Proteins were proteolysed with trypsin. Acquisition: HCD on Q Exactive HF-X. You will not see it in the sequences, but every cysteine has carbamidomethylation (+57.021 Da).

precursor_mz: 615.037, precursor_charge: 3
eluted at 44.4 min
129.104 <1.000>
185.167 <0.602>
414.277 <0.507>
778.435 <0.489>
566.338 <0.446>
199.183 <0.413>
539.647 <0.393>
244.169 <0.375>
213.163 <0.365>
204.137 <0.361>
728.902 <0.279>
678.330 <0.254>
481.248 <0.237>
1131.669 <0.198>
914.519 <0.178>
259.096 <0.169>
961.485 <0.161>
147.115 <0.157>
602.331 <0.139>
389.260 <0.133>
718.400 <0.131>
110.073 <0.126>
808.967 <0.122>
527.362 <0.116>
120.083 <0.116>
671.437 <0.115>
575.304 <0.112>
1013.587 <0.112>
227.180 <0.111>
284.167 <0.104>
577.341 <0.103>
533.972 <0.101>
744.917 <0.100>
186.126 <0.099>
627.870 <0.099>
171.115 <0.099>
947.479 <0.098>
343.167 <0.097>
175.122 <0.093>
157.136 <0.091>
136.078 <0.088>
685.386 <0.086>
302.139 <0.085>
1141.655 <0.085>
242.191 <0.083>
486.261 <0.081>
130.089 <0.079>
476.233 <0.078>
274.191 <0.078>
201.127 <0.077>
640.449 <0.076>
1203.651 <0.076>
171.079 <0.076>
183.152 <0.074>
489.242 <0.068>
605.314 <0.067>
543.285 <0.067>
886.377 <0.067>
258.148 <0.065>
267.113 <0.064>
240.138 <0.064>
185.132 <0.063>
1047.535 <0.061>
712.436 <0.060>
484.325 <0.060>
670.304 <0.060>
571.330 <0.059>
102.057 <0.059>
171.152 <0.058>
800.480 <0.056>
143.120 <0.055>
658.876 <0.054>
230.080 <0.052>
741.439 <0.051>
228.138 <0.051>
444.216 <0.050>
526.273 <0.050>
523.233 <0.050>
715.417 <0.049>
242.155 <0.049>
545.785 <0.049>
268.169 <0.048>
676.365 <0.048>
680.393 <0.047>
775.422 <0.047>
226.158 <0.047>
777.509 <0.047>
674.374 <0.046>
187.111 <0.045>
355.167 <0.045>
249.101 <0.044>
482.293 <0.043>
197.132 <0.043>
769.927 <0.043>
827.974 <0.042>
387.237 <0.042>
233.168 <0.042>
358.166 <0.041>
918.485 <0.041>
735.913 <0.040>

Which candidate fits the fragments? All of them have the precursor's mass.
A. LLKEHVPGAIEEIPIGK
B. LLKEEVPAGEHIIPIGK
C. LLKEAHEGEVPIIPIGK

LLKEEVPAGEHIIPIGK, labeled B. Match counts for b and y ions: 10 for A, 19 for B and 13 for C.

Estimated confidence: secure
Labelled peaks: {"102.057": "imm. E", "110.073": "imm. H", "129.104": "y1-18", "130.089": "y1-17", "147.115": "y1", "186.126": "y2-18", "187.111": "y2-17", "199.183": "a2", "204.137": "y2", "227.180": "b2", "268.169": "int VPA", "355.167": "int PAGE", "358.166": "int EEV", "389.260": "y7^2+", "414.277": "y4", "482.293": "y9^2+", "484.325": "b4", "486.261": "int KEEV", "527.362": "y5", "539.647": "y15^3+", "566.338": "y11^2+", "577.341": "y16^3+", "602.331": "b11^2+", "605.314": "int PAGEHI", "640.449": "y6", "658.876": "b12^2+", "680.393": "y13^2+", "712.436": "b6", "715.417": "b13^2+", "735.913": "y14-18^2+", "744.917": "y14^2+", "777.509": "y7", "808.967": "y15^2+", "1131.669": "y11", "1203.651": "b11"}